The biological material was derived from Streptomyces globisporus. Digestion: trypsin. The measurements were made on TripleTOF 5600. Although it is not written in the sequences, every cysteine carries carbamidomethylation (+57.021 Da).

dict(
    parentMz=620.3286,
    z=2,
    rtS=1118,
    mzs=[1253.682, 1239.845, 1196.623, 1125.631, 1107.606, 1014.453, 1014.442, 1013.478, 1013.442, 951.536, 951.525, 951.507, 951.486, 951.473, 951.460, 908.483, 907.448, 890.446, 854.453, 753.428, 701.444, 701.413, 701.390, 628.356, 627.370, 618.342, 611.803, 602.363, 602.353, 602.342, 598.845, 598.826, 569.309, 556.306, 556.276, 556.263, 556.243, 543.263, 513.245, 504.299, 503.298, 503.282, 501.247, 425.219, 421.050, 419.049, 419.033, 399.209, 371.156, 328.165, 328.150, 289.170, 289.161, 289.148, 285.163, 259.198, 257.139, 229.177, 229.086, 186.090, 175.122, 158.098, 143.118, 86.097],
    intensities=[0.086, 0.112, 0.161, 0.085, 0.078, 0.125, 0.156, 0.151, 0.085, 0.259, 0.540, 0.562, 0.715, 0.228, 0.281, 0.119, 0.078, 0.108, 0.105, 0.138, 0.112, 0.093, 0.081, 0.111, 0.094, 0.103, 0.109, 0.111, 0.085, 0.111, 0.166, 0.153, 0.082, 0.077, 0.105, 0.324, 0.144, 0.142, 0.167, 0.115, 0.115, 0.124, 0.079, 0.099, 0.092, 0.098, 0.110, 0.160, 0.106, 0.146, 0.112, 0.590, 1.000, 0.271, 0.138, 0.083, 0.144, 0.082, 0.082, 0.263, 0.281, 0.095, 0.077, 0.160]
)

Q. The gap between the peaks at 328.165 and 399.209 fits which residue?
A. Spacing 71.044 -> alanine (A), residue mass 71.037.

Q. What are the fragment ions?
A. y1 +R = 175.122 | y2 +N = 289.161 | y4 +PD = 501.247 | y11 = 1125.631 | b2 +[+43.0058]-AA = 186.090 | b4 +AA = 328.165 | b5 +A = 399.209 | b10 = 951.507 | y11-H2O = 1107.606 | imm. L/I = 86.097

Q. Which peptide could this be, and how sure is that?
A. [+43.0058]-AAAAAALRPDNR - 0.85; else something else - 0.15

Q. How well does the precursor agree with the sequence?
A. Referenced to the computed m/z of 620.3313, the error is -4.3 ppm.